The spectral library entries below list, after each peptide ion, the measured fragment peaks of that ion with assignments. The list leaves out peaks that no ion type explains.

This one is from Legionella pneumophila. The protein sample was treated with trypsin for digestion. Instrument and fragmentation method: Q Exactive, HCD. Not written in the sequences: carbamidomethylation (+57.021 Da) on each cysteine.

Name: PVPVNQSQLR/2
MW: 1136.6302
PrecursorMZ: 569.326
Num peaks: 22
101.072 38 Imm-Q
169.134 999 a_2
175.119 56 y_1
197.129 434 b_2
243.109 17 int. NQ
288.203 24 y_2
294.181 22 b_3
311.172 51 int. PVN
416.263 18 y_3
439.231 24 int. PVNQ
462.748 43 y_8-NH3^2
471.263 410 y_8^2
503.294 85 y_4
520.797 21 y_9^2
631.354 74 y_5
728.370 37 y_6-NH3
745.397 509 y_6
844.465 150 y_7
923.508 15 y_8-H2O
924.492 25 y_8-NH3
941.518 850 y_8
1040.587 15 y_9
Reliability: confident

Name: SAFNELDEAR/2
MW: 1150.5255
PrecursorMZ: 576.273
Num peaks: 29
120.081 999 Imm-F
131.082 270 a_2
159.076 182 b_2
175.119 90 y_1
201.123 31 int. LD-CO
215.139 36 int. EL-CO
226.082 26 int. NE-H2O
229.118 23 int. LD
234.124 27 int. FN-CO
243.134 26 int. EL
244.093 53 int. NE
246.156 179 y_2
262.118 167 int. FN
288.134 25 b_3-H2O
306.144 63 b_3
375.198 169 y_3
391.161 64 int. FNE
403.161 34 b_4-NH3
490.225 320 y_4
497.234 27 y_8^2
532.203 22 b_5-NH3
549.230 31 b_5
603.309 416 y_5
714.342 48 y_6-H2O
732.352 326 y_6
829.368 89 y_7-NH3
846.395 486 y_7
976.437 49 y_8-NH3
993.463 210 y_8
Reliability: confident